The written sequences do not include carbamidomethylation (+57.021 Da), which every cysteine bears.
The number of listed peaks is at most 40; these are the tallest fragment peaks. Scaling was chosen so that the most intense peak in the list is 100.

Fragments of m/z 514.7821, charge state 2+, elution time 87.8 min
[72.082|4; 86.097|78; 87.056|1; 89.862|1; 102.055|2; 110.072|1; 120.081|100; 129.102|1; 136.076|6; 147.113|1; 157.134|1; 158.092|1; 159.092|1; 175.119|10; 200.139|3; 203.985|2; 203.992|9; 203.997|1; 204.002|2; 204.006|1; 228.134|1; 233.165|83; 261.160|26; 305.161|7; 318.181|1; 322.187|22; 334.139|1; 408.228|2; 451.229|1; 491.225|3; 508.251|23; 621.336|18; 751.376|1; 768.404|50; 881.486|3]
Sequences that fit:
1) FIFLGEFR	0.99
Elemental formula: C52H73N11O11
Precursor mass error: +0.5 ppm
Share of listed intensity explained: 92%
Residues the ladder does not order: none
What each peak is: immonium L/I at 86.097, immonium E at 102.055, immonium F at 120.081, y1-NH3 at 158.092, y1 at 175.119, a2 at 233.165, b2 at 261.160, y2-NH3 at 305.161, int(FLG) at 318.181, y2 at 322.187, int(GEF) at 334.139, b3 at 408.228, y3 at 451.229, y4-NH3 at 491.225, y4 at 508.251, y5 at 621.336, y6-NH3 at 751.376, y6 at 768.404, y7 at 881.486

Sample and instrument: Proteins were digested with trypsin. Measured on Q Exactive.